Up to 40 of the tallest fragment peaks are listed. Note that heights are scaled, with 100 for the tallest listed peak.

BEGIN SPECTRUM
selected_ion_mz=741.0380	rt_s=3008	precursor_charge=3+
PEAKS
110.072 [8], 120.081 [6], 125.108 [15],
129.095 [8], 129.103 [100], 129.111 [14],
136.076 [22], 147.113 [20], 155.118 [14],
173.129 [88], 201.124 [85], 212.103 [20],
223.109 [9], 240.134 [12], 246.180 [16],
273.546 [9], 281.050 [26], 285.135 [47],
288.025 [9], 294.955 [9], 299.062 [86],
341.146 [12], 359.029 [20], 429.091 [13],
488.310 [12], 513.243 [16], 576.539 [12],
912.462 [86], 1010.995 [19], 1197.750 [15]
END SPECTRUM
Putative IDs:
1) LSPN[Deamidated]EYFSLEKPPDDELVK | fairly high
2) LSPNEYFSLEKPPDDELVK picked at isotope +1 | very low
Modifications: deamidation on N4
Elemental formula: C101H153N21O35
Calculated mass: 2220.0838 Da
Mass error: +3.8 ppm
Bonds covered: 5 of 18
Source protein: Protocadherin alpha-4 (PCDHA4, Q9UN74)
Position in protein: 172-190
Protein's organism: Homo sapiens
Residues the ladder does not order: L1-S2, P3-K11, P12-D15, E16-L17
Interpreted peaks (first sequence): 147.11 [y1] | 246.18 [y2] | 488.31 [y4] | 912.46 [y8] | 1011.00 [y17^2+] | 201.12 [b2] | 129.10 [y1-H2O] | 173.13 [a2] | 120.08 [imm F] | 136.08 [imm Y]

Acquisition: Species of origin: Homo sapiens. Proteins were cut into peptides with trypsin. MS2 fragmentation method: HCD.